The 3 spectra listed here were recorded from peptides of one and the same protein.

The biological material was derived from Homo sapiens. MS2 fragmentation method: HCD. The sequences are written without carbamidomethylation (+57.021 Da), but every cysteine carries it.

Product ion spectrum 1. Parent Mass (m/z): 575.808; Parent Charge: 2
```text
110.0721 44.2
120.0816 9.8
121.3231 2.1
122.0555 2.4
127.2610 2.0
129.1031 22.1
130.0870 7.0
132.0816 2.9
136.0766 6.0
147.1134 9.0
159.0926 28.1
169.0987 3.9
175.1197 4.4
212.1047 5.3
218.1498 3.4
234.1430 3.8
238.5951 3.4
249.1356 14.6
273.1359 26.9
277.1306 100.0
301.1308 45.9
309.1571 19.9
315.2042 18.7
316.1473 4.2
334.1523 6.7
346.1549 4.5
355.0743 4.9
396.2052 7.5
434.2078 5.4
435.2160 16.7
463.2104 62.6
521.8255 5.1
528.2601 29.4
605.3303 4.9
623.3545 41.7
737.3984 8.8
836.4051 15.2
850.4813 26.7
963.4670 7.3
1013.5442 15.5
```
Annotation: 147.1134 -> y1 +K, 218.1498 -> y2 +A, 315.2042 -> y3 +P, 623.3545 -> y6 +PPN, 737.3984 -> y7 +N, 850.4813 -> y8 +I, 1013.5442 -> y9 +Y, 301.1308 -> b2 +HY, 528.2601 -> b4 +IN, 836.4051 -> b7 +PPN, 129.1031 -> y1-H2O, 130.0870 -> y1-NH3, 396.2052 -> b3-H2O, 273.1359 -> a2, 169.0987 -> internal-PA, 212.1047 -> internal-NP, 309.1571 -> internal-NPP, 110.0721 -> H immonium, 136.0766 -> Y immonium
Suggested sequence: HYINPPNPAK 99%

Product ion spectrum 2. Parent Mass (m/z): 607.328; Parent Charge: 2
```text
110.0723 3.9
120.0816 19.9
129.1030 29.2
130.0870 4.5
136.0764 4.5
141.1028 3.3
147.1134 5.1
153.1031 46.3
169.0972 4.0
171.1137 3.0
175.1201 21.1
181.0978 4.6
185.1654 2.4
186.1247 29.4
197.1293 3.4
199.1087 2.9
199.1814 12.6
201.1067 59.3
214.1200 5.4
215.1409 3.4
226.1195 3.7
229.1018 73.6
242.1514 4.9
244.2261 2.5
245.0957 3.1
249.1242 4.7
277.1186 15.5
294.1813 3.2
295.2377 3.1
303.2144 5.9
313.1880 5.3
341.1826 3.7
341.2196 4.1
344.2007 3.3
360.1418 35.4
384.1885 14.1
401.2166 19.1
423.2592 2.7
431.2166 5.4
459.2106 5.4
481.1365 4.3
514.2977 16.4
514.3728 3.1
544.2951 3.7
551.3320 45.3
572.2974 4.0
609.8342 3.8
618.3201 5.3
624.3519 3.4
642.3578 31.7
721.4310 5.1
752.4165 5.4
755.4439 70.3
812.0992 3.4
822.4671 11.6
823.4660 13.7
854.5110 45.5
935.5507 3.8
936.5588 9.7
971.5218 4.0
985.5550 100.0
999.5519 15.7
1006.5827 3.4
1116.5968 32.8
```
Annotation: 175.1201 -> y1 +R, 401.2166 -> y3 +PE, 514.2977 -> y4 +L, 642.3578 -> y5 +Q, 755.4439 -> y6 +L, 854.5110 -> y7 +V, 985.5550 -> y8 +M, 1116.5968 -> y9 +M, 229.1018 -> b2 +PM, 360.1418 -> b3 +M, 459.2106 -> b4 +V, 572.2974 -> b5 +L, 384.1885 -> y3-NH3, 624.3519 -> y5-H2O, 201.1067 -> a2, 431.2166 -> a4, 242.1514 -> internal-LQ, 341.2196 -> internal-VLQ, 344.2007 -> internal-MVL
Suggested sequence: PMMVLQLPER 99%

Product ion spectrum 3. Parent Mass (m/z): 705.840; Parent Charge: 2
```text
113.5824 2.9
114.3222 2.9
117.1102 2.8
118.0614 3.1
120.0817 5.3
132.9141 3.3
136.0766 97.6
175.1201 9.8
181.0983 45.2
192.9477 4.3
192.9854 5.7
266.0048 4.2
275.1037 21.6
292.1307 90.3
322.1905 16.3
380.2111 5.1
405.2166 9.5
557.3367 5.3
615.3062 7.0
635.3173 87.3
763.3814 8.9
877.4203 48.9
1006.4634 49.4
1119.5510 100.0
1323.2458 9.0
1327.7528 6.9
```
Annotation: 175.1201 -> y1 +R, 322.1905 -> y2 +F, 635.3173 -> y5 +PSE, 763.3814 -> y6 +Q, 877.4203 -> y7 +N, 1006.4634 -> y8 +E, 1119.5510 -> y9 +L, 292.1307 -> b2 +YQ, 405.2166 -> b3 +L, 615.3062 -> y10-H2O++, 275.1037 -> b2-NH3, 120.0817 -> F immonium, 136.0766 -> Y immonium
Suggested sequence: YQLENQPSEFR 99%

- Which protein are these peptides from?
  mRNA export factor RAE1 (RAE1, P78406).

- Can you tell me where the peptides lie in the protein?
  PMMVLQLPER (163-172), YQLENQPSEFR (195-205), HYINPPNPAK (243-252).

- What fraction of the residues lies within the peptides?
  The protein has 368 residues and they cover 31 of them (8%).